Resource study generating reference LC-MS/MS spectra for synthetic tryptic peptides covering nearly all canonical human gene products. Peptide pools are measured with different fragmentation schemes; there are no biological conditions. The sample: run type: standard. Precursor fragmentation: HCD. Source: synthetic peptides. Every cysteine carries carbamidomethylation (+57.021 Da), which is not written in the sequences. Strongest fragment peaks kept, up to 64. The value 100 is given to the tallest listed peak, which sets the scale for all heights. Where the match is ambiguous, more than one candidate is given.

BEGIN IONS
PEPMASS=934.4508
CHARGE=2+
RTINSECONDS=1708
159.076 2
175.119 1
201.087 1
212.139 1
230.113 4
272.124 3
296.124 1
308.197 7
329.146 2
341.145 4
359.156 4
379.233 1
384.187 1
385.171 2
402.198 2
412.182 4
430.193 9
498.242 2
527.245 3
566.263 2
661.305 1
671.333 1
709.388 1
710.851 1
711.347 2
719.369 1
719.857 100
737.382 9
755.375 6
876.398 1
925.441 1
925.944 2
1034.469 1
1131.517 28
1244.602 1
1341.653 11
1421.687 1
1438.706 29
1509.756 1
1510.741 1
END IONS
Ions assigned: 175.119 (y1 +R); 498.242 (y4 +GHE); 661.305 (y5 +Y); 876.398 (y7 +SQ); 1034.469 (y9 +GT); 1131.517 (y10 +P); 566.263 (y10^2); 1244.602 (y11 +L); 1341.653 (y12 +P); 671.333 (y12^2); 1438.706 (y13 +P); 719.857 (y13^2); 1509.756 (y14 +A); 755.375 (y14^2); 159.076 (b2 +TG); 230.113 (b3 +A); 359.156 (b4 +E); 430.193 (b5 +A); 527.245 (b6 +P); 737.382 (b8 +PL); 1421.687 (y13-17); 710.851 (y13-18^2); 711.347 (y13-17^2); 341.145 (b4-18); 412.182 (b5-18); 719.369 (b8-18); 402.198 (a5); 709.388 (a8); 925.441 (precursor-18^2); 925.944 (precursor-17^2); 201.087 (internal AE); 272.124 (internal AEA); 308.197 (internal PPL); 329.146 (internal GAEA); 379.233 (internal APPL)
Hits:
1. TGAEAPPLPGTSQYGHER (99%)
Molecular formula: C80H122N24O28 | Precursor error: +0.5 ppm | Intensity explained: 97% | Cleavages seen: 12 of 17